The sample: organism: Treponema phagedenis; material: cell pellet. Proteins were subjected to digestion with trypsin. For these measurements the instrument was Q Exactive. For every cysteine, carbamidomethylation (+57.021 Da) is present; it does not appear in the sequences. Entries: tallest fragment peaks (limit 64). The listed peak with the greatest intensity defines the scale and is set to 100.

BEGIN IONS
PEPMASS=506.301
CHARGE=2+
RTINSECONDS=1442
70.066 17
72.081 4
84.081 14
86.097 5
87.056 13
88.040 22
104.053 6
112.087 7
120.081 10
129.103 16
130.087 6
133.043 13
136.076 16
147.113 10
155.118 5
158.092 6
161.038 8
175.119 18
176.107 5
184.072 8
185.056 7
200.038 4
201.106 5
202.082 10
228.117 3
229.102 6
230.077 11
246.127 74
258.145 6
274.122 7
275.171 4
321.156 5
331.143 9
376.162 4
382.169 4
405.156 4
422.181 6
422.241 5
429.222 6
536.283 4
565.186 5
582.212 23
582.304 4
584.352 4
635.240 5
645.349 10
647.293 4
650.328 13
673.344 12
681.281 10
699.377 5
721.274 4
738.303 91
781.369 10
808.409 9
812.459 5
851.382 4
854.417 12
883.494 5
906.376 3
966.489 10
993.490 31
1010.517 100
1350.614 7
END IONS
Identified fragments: 175.119 y1, 584.352 y5, 699.377 y6, 812.459 y7, 883.494 y8, 158.092 y1-NH3, 70.066 imm. P, 72.081 imm. V, 84.081 imm. K-NH3, 86.097 imm. L/I, 87.056 imm. N, 88.040 imm. D, 112.087 imm. R-NH3
Peptide call: KAIDVVNPR (confidence 0.90)
Molecular formula: C44H78N14O13
Cleavages seen: 5 of 8
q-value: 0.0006
Protein: Glycosyltransferase (FUT82_06645, A0A0B7GTH7)
Precursor neutral mass: 1010.587 Da
Probable second peptide in the scan: CIGVCSCR [z=2] - 274.122 b2, 331.143 b3, 422.181 y3, 582.212 y4, 681.281 y5, 738.303 y6, 851.382 y7